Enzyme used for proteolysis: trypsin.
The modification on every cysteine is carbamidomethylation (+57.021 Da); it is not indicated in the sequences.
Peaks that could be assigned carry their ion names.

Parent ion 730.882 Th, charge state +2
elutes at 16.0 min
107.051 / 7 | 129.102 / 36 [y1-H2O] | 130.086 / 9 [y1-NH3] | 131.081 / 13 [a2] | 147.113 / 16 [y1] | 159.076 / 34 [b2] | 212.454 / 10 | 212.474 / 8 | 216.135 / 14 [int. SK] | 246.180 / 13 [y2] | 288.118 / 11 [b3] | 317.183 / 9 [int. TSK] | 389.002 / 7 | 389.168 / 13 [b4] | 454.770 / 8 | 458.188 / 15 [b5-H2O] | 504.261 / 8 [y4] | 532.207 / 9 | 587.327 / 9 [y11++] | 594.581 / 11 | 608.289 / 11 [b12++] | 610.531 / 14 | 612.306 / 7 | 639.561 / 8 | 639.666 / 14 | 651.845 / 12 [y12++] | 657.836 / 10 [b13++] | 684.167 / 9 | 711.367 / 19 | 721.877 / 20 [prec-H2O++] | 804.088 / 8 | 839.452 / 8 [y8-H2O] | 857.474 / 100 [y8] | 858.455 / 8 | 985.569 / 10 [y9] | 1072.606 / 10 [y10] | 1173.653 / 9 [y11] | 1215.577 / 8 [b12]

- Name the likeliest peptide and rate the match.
  SAETSKPAGKEEVK
Certainty: firm, 99%

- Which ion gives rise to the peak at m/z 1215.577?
  For m/z 1215.577, the assignment is b12: the first 12 residues (SAETSKPAGKEE), charge 1+.

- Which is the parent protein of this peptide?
  Myosin light chain kinase, smooth muscle (Mylk, Q6PDN3), residues 1078 to 1091.

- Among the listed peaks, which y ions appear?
  y1, y2, y4, y8, y9, y10, y11 and y12.